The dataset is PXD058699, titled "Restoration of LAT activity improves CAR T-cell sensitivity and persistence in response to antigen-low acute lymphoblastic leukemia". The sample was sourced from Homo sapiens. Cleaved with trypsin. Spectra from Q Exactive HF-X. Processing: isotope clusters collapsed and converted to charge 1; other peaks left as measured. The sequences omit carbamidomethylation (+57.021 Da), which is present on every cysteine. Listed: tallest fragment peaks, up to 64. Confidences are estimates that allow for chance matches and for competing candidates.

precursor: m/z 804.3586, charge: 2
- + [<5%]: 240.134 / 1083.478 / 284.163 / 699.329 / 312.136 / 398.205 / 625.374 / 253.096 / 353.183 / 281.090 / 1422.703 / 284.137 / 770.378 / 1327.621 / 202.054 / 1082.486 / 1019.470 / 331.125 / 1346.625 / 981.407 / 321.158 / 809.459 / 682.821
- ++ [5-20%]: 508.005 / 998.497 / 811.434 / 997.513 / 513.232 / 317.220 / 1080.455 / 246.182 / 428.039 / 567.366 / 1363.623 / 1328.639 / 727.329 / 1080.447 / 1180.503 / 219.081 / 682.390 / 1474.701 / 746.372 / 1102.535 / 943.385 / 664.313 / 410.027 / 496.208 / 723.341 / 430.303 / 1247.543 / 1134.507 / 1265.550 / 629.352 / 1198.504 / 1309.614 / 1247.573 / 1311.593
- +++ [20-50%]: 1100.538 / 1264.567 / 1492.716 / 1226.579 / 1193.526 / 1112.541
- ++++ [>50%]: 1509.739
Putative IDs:
1) S(ph)LTNDWEDHLAVK, probability 0.99
Elemental formula: C67H103N18O26P
Monoisotopic mass: 1606.7029 Da
Explained intensity: 40%
Neutral mass: 1606.703 Da
Matched peaks:
ion	m/z
y2	246.182
a2	253.096
b2	281.090
b3-H3PO4	284.163
y3	317.220
internal-TND	331.125
b4-H3PO4	398.205
y4	430.303
b5-H3PO4	513.232
y5	567.366
y11²⁺	664.313
y6	682.390
y7	811.434
b8-H3PO4	943.385
y8	997.513
b9-H3PO4	1080.447
y9	1112.541
b10-H3PO4	1193.526
y10	1226.579
b11-H3PO4	1264.567
y11-H2O	1309.614
y11	1327.621
b12-H3PO4	1363.623
y12-H2O	1422.703